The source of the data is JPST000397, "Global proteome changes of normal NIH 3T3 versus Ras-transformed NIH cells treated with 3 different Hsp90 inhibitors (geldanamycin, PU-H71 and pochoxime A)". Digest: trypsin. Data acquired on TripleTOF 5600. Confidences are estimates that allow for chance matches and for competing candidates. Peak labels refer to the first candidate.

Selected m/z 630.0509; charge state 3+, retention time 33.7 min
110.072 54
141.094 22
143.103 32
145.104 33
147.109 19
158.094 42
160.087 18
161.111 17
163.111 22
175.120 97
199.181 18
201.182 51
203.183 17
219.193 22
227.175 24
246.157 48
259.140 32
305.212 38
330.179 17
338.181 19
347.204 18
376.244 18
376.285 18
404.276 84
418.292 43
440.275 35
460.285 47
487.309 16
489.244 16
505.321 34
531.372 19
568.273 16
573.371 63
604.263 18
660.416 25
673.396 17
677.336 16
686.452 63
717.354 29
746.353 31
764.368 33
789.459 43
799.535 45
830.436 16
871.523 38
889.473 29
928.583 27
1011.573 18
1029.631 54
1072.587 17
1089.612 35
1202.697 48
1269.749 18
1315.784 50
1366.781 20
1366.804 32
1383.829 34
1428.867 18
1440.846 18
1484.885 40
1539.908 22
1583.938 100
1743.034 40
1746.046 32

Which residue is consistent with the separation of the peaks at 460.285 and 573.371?
Observed difference: 113.086. Matching residue: leucine or isoleucine (L/I). Residue mass: 113.084.

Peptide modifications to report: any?
Yes. To be listed: an iTRAQ 8-plex tag on the N-terminus.

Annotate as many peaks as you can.
175.120,y1
347.204,y3
460.285,y4
573.371,y5
686.452,y6
799.535,y7
928.583,y8
1029.631,y9
1383.829,y12
1484.885,y13
404.276,b1
505.321,b2
1089.612,b7
1202.697,b8
1315.784,b9
1428.867,b10
158.094,y1-17
259.140,y2-17
330.179,y3-17
1269.749,y11-17
1366.804,y12-17
487.309,b2-18
1072.587,b7-17
376.285,a1
199.181,internal II-28
227.175,internal II
305.212,intact tag

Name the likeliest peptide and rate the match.
#1 (itraq8)-VTPTRTEIIILATR | near certain

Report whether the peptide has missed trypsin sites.
1 in total, after R5.

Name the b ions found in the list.
b1, b2, b7, b8, b9 and b10.

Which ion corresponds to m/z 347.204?
The ion observed at m/z 347.204 is y3. It represents the last 3 residues (ATR), charge 1+.

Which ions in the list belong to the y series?
y1, y3, y4, y5, y6, y7, y8, y9, y12 and y13.